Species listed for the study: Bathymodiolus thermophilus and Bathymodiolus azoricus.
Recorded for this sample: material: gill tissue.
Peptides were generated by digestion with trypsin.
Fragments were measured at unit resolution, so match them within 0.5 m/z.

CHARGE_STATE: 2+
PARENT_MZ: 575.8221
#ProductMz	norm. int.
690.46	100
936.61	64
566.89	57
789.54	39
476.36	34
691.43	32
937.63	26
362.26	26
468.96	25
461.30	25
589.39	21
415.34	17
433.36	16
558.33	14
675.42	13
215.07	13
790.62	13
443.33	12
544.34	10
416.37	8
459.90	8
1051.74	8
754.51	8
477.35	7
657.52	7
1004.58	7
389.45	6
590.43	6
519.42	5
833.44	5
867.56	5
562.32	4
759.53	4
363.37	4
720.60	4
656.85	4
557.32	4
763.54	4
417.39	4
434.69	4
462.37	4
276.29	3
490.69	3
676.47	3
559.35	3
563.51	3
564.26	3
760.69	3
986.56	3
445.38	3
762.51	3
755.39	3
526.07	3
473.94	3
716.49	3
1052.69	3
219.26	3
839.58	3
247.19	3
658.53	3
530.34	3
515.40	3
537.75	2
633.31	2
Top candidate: VDFVTLSLEK
Chance of being right: 0.99
Calculated monoisotopic mass: 1149.6281 Da
Mass error: +1.3 ppm
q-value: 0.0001
Assigned peaks:
ion	m/z
b2	215.07
y2	276.29
b3	362.26
b3 13C	363.37
y3	389.45
a4	433.36
b4-H2O	443.33
b4	461.30
b4 13C	462.37
y8++	468.96
y4	476.36
y4 13C	477.35
b5-H2O	544.34
b5	562.32
precursor-H2O++	566.89
y5	589.39
y5 13C	590.43
b6-H2O	657.52
b6-H2O 13C	658.53
b6	675.42
b6 13C	676.47
y6	690.46
y6 13C	691.43
b7	762.51
y7	789.54
y7 13C	790.62
y8	936.61
y8 13C	937.63
b9-H2O	986.56
b9	1004.58
y9	1051.74
y9 13C	1052.69